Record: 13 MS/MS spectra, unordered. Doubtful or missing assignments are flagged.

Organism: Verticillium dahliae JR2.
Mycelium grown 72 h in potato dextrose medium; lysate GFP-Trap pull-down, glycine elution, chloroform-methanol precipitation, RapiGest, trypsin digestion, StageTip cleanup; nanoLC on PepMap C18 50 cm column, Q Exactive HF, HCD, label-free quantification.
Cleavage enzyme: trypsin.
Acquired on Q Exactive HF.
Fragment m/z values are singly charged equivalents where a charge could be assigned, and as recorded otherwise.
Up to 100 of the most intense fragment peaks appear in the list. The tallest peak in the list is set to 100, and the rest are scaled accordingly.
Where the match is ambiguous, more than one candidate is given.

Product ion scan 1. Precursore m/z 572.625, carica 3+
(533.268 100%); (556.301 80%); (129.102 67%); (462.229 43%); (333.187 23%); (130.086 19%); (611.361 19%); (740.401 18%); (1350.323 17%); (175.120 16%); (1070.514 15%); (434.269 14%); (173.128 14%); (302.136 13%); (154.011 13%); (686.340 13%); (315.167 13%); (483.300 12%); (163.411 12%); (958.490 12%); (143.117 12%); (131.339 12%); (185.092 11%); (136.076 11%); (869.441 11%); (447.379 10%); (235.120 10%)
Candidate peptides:
* [Carbamidomethyl]-IRGVQEESNLAETGR: moderate, 65%
Marked peaks:
a1 143.117
y1 175.120
y6-NH3^2 315.167
y3 333.187
y4 462.229
b4 483.300
y5 533.268
b5 611.361
b6 740.401
b7 869.441
b9 1070.514

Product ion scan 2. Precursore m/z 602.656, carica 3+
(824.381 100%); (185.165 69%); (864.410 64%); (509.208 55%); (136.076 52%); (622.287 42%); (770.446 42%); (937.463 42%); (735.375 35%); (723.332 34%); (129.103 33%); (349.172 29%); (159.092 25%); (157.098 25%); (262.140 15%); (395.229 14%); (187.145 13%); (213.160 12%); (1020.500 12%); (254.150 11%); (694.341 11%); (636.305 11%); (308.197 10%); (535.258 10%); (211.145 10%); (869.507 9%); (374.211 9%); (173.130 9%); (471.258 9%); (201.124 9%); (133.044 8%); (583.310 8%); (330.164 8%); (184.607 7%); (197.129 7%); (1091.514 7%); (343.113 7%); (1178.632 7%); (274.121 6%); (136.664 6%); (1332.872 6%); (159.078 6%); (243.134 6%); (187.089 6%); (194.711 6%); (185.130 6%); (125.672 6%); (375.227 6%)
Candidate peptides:
* LVSPPLYVLTSTC[Carbamidomethyl]LDK: high, 90%
Chemical formula: C82H136N18O25S
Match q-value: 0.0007
Protein's organism: Verticillium dahliae
Marked peaks:
y1-H2O 129.103
imm C(cam) 133.044
imm Y 136.076
a2 185.165
internal PL 211.145
b2 213.160
y2 262.140
internal C[Carbamidomethyl]L 274.121
internal PPL 308.197
y3 375.227
internal SPPL 395.229
internal PPLY 471.258
y4 535.258
y5 636.305
y6 723.332
b7 770.446
y7 824.381
b8 869.507
y8 937.463

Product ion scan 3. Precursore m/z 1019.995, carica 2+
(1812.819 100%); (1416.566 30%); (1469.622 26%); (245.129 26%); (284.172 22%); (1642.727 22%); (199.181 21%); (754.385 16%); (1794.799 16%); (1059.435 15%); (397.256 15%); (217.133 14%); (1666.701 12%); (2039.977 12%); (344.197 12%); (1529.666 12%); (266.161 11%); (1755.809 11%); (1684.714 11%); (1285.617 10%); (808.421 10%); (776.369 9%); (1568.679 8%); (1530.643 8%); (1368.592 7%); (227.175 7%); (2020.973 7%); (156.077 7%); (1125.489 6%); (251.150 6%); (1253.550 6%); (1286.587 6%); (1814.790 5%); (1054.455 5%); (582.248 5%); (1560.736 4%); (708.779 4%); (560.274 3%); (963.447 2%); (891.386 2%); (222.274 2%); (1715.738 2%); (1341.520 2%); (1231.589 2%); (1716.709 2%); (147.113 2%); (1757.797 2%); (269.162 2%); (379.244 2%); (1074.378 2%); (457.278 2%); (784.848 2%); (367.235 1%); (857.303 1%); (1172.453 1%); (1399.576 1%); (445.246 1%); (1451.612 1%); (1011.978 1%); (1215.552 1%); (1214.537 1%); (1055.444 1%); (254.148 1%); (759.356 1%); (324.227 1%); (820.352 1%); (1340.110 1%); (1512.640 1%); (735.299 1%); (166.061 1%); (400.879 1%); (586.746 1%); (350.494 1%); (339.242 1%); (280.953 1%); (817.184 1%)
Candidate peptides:
* LIPFVTDQAYDGQGDIHK with a sodium ion in place of a proton (+21.982 Da) (unlocalised): high, 90%
Protein's organism: Verticillium dahliae
Marked peaks:
y1 147.113
a2 199.181
internal PF-CO 217.133
b2 227.175
internal PF 245.129
internal IH 251.150
y2-H2O 266.161
y2 284.172
b3 324.227
internal PFV 344.197
y3-H2O 379.244
y3 397.256
internal PFVT 445.246
internal IPFV 457.278
internal PFVTD 560.274
y7 754.385
y14^2 784.848
y8 891.386
y17^2 963.447
y9 1054.455
y10 1125.489
y11 1253.550
b11 1285.617
y12 1368.592
y13-H2O 1451.612
y13 1469.622
y14 1568.679
b15 1642.727
y15 1715.738
b16 1755.809
y16-H2O 1794.799
y16 1812.819

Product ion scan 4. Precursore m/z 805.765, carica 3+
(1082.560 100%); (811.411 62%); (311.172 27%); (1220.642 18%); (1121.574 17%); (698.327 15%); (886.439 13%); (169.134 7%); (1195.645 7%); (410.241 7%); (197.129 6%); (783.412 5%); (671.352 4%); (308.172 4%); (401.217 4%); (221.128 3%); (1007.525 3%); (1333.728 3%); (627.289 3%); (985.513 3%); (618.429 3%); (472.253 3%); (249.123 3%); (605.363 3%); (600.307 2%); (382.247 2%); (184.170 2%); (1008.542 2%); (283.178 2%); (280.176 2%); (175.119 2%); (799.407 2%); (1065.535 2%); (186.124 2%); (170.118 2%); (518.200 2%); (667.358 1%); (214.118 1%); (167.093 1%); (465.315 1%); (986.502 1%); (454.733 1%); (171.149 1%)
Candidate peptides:
* [Carbamidomethyl]-HLGFDAIPVNVIPVSQAQAPER: low, 40%
* H[Carbamidomethyl]LGFDAIPVNVIPVSQAQAPER: very low, 30%
The doubt is over which residue is modified.
Marked peaks (first sequence):
a1 167.093
internal PV-CO 169.134
y1 175.119
internal VN-CO 186.124
internal PV 197.129
internal VN 214.118
a2 280.176
b2 308.172
internal PVN 311.172
y3 401.217
internal PVNV 410.241
b8^2 454.733
y4 472.253
y5 600.307
b5 627.289
y6 671.352
b6 698.327
a7 783.412
y7 799.407
b7 811.411
y8 886.439
y9 985.513
b9 1007.525
y10-NH3 1065.535
y10 1082.560
b10 1121.574
y11 1195.645
b11 1220.642
b12 1333.728

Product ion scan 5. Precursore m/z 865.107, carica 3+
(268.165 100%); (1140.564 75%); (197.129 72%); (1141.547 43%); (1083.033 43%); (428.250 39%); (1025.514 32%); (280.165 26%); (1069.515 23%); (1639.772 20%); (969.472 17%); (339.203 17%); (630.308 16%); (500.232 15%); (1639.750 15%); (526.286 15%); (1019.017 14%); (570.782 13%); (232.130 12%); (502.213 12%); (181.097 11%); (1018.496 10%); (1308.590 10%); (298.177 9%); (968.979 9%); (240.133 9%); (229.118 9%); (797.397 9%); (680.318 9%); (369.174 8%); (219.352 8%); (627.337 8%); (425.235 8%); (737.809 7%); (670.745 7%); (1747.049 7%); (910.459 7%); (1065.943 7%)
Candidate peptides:
* IDLC[Carbamidomethyl]IHIGM[Oxidation]AGPRPFYC[Carbamidomethyl]IERR with an M+3 precursor: very low, 35%
Marked peaks:
b2 229.118
b10^2 570.782
y7-H2O 1025.514
b9 1069.515
b10 1140.564

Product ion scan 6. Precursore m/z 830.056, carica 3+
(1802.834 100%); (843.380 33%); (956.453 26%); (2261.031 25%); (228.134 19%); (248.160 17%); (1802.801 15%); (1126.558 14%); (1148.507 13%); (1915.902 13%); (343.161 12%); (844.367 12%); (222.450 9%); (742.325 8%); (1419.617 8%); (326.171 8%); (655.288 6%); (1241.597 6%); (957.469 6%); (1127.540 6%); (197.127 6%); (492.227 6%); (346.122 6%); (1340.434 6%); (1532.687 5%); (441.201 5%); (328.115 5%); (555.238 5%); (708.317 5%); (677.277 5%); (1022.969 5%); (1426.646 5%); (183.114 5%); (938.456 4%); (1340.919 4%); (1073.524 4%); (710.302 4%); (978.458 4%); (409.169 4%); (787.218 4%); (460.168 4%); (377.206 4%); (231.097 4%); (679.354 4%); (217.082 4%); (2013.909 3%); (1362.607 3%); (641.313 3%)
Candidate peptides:
* LNDTEIPVEDVDGLLTSYDETK with a sodium ion in place of a proton (+21.982 Da); the site is not settled: high, 90%
Marked peaks:
internal PV 197.127
internal DT 217.082
b2 228.134
internal TE 231.097
y2 248.160
internal DTE-H2O 328.115
b3 343.161
internal DTE 346.122
y3 377.206
internal NDTE 460.168
y4 492.227
b5-H2O 555.238
y5 655.288
internal PVE[Cation:Na]DVD 677.277
y6 742.325
y7 843.380
y8-H2O 938.456
y8 956.453
y18^2 1022.969
y19^2 1073.524
y10 1126.558
b10 1148.507
y11 1241.597
b12 1362.607
b13 1419.617
b14 1532.687
y16 1802.834
y17 1915.902
y20 2261.031

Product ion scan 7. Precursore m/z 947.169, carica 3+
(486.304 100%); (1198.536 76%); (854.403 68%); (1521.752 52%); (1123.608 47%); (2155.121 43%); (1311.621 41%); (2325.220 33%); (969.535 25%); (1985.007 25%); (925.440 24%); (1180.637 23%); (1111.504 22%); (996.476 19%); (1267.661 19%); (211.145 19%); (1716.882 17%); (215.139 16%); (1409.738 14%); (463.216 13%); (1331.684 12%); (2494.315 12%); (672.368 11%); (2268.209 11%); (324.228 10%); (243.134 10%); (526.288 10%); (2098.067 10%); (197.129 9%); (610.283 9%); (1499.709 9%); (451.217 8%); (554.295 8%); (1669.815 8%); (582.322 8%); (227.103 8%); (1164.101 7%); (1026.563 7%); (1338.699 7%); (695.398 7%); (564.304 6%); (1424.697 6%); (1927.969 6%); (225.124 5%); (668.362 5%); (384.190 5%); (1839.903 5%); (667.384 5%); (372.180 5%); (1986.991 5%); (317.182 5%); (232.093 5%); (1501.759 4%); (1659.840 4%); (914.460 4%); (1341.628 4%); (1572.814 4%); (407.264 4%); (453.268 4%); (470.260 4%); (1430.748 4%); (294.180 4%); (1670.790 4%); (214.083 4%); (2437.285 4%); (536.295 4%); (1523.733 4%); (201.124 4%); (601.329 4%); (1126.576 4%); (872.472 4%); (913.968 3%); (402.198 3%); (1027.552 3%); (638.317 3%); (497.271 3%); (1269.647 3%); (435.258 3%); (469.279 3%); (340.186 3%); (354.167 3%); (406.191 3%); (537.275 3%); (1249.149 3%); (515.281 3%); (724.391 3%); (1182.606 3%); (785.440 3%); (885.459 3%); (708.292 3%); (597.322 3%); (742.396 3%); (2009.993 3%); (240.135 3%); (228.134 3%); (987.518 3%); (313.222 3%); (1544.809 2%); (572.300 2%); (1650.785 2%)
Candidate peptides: unidentified

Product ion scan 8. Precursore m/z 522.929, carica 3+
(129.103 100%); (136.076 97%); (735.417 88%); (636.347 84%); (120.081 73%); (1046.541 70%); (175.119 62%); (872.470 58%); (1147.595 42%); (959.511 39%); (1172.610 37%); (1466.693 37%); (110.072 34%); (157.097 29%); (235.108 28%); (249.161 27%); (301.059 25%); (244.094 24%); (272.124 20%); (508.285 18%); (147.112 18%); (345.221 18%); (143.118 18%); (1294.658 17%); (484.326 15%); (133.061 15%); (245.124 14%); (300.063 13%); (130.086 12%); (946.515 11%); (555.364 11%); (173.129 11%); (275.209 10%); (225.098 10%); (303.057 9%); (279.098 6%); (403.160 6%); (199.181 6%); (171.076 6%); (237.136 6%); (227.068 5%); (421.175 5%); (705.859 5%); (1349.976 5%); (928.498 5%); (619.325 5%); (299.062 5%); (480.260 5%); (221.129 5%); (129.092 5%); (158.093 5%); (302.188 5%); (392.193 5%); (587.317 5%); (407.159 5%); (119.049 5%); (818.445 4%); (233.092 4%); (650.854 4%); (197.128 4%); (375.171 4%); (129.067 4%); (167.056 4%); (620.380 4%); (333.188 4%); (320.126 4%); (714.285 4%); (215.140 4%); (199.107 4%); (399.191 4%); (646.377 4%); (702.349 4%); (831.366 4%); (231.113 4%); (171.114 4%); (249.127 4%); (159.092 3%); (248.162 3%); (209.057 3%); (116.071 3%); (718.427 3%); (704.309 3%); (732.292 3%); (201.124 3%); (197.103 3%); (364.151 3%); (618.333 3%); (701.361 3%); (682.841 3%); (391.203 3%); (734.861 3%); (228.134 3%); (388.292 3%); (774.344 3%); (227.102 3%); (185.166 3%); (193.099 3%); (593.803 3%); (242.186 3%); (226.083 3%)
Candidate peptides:
* VGDFTSSHVQYAVR with an M+1 precursor: very high, 99%
Chemical formula: C69H104N20O22
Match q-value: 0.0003
Marked peaks:
imm H 110.072
imm F 120.081
a2 129.103
imm Y 136.076
internal AV-CO 143.118
b2 157.097
y1-NH3 158.093
internal AV 171.114
y1 175.119
internal SH-CO 197.103
internal SH 225.098
internal VQ 228.134
internal YA 235.108
internal HV 237.136
b3 272.124
internal GDF 320.126
y3 345.221
internal DFT 364.151
internal GDFT 421.175
y8^2 480.260
y4 508.285
y5-NH3 619.325
y5 636.347
y6 735.417
b8 831.366
y7 872.470
y8 959.511
y9 1046.541
y10 1147.595
y11 1294.658
y13 1466.693

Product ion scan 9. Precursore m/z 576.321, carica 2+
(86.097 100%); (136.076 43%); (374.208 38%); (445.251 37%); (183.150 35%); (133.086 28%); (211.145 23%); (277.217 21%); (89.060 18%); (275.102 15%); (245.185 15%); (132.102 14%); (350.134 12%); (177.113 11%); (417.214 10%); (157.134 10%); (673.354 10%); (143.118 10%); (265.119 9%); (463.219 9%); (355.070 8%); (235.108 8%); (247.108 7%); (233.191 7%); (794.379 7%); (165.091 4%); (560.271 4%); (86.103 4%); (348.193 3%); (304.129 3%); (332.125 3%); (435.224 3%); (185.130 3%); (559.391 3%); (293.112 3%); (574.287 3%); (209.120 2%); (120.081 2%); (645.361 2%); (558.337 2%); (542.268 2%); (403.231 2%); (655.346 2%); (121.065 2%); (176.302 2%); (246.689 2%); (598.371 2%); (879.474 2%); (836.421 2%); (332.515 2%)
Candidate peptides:
* EYGIPIYAIL: very high, 99%
Chemical formula: C57H86N10O15
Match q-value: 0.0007
Protein's organism: Verticillium dahliae
Marked peaks:
imm L/I 86.097
y1 132.102
imm Y 136.076
internal AI-CO 157.134
internal IP-CO 183.150
internal AI 185.130
internal IP 211.145
internal YA 235.108
y2 245.185
a2 265.119
b2-H2O 275.102
b2 293.112
b3-H2O 332.125
internal IYA 348.193
b3 350.134
internal PIY 374.208
a4 435.224
b4 463.219
b5 560.271
a6 645.361
b6-H2O 655.346
b6 673.354
b7 836.421

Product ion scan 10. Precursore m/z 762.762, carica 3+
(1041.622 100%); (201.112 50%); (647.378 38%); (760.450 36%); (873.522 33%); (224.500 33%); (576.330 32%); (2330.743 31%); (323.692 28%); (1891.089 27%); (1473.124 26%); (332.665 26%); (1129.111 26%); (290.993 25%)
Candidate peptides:
* DAISNIFLIADAPALIASAAVTK with an M+1 precursor: low, 55%
* DAISN[Deamidated]IFLIADAPALIASAAVTK: very low, 5%
Either deamidation, or the instrument picked a heavier isotope.
Marked peaks (first sequence):
y6 576.330
y7 647.378
y8 760.450
y11 1041.622

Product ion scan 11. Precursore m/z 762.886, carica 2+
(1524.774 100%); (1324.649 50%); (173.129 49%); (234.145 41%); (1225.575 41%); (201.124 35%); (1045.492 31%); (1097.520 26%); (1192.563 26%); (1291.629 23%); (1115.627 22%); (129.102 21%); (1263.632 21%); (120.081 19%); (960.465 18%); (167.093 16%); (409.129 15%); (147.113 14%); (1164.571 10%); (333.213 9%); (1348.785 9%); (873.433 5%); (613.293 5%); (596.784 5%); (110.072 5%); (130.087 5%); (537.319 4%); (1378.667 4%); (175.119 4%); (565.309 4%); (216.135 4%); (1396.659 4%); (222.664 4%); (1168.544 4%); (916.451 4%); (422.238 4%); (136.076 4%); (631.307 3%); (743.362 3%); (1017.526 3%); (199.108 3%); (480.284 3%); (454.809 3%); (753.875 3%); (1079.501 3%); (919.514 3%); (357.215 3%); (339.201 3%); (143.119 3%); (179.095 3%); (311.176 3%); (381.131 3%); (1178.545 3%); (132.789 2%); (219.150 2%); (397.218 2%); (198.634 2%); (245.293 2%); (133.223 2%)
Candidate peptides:
* SIVGAHSIEEFVSK and a sodium ion in place of a proton (+21.982 Da), position not fixed by the fragments: high, 90%
Marked peaks:
imm H 110.072
imm F 120.081
y1-H2O 129.102
y1-NH3 130.087
y1 147.113
a2 173.129
b2 201.124
y2-H2O 216.135
y2 234.145
y3 333.213
b4-H2O 339.201
b4 357.215
y4 480.284
b6 565.309
b11^2 596.784
y11^2 613.293
y5 631.307
precursor-H2O^2 753.875
y7 873.433
y8 960.465
b10 1045.492
y9-H2O 1079.501
y9 1097.520
a11 1164.571
b11 1192.563
y11 1225.575
a12 1263.632
b12 1291.629
y12 1324.649
b13 1378.667
precursor 1524.774

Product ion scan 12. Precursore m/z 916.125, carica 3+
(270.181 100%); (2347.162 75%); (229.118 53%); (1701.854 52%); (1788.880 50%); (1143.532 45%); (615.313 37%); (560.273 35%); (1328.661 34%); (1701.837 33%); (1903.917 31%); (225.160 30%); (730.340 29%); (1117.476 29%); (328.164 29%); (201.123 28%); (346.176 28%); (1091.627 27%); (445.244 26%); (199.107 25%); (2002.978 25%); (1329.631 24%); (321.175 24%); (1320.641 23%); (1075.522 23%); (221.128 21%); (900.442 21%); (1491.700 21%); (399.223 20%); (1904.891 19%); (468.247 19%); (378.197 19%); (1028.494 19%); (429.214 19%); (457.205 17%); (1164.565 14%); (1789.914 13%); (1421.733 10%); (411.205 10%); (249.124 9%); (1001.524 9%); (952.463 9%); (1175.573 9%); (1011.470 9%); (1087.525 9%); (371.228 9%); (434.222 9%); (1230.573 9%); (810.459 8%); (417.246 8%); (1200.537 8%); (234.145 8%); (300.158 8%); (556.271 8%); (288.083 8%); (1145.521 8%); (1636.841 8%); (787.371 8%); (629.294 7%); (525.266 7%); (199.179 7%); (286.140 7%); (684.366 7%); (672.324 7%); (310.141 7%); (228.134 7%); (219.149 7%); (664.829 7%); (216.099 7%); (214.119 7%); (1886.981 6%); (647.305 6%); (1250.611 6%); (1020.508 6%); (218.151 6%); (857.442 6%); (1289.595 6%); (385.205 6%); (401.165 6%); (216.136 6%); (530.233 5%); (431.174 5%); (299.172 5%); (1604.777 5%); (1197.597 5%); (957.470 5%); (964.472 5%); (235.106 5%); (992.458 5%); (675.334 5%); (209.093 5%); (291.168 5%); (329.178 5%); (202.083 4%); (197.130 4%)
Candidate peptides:
* GIVEPTFVDSPLYK[Carbamidomethyl]DQGIDFFSSK: moderate, 70%
Marked peaks:
internal PT 199.107
internal VE-CO 201.123
y2-H2O 216.136
internal TF-CO 221.128
internal VE 229.118
y2 234.145
internal FS 235.106
internal TF 249.124
b3 270.181
internal GID 286.140
internal QGI 299.172
y3 321.175
internal PTF-H2O 328.164
internal PTF 346.176
a4 371.228
b4 399.223
internal PTFV 445.244
y4 468.247
internal PTFVD 560.273
y5 615.313
internal PTFVDS 647.305
y11^2 664.829
y6 730.340
y8 900.442
b17^2 952.463
y9-NH3 1011.470
y9 1028.494
y18^2 1075.522
y10 1143.532
y21-NH3^2 1230.573
y11 1328.661
y12 1491.700
y13 1604.777
b15-NH3 1701.837
y14 1701.854
y15 1788.880
b17 1903.917
y17 2002.978

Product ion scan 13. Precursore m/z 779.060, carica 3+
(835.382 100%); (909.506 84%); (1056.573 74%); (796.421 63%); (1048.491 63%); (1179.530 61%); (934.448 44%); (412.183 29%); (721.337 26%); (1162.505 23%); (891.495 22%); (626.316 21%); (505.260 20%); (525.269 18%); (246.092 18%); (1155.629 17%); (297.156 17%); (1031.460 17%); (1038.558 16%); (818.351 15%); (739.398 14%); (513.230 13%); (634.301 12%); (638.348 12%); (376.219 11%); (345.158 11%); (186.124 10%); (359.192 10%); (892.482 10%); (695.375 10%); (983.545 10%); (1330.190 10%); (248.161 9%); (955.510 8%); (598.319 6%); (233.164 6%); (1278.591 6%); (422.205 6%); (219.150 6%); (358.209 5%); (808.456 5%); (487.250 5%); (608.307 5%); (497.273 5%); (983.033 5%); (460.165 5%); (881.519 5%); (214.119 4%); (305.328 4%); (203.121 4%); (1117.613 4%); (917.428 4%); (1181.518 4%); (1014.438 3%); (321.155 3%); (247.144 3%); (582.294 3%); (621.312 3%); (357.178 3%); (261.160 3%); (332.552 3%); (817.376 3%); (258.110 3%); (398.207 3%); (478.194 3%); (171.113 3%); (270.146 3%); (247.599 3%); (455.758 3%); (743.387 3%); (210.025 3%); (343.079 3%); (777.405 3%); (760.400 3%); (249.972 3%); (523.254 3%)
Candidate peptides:
* TPAQDIIGLFVMNVNSEEQTK with an M+1 precursor: very high, 99%
Chemical formula: C101H164N26O35S
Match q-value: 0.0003
Protein's organism: Verticillium dahliae
Marked peaks:
a2 171.113
internal NV-CO 186.124
internal NV 214.119
internal FV-CO 219.150
internal LF-CO 233.164
internal MN 246.092
internal FV 247.144
y2 248.161
internal EQ 258.110
internal LF 261.160
b3 270.146
internal PAQ 297.156
internal VMN 345.158
internal QDI 357.178
y3-H2O 358.209
y3-NH3 359.192
y3 376.219
b4 398.207
internal PAQD 412.183
internal NSEE 460.165
y4-H2O 487.250
y4 505.260
b5 513.230
internal PAQDI 525.269
a6 598.319
b6-H2O 608.307
b6 626.316
y5 634.301
internal PAQDII 638.348
y6 721.337
b7 739.398
b8 796.421
y7-H2O 817.376
y7-NH3 818.351
y7 835.382
b9-H2O 891.495
b9-NH3 892.482
b9 909.506
y8-NH3 917.428
y8 934.448
y9-NH3 1031.460
b10-H2O 1038.558
y9 1048.491
b10 1056.573
b11 1155.629
y10-NH3 1162.505
y10 1179.530
y11 1278.591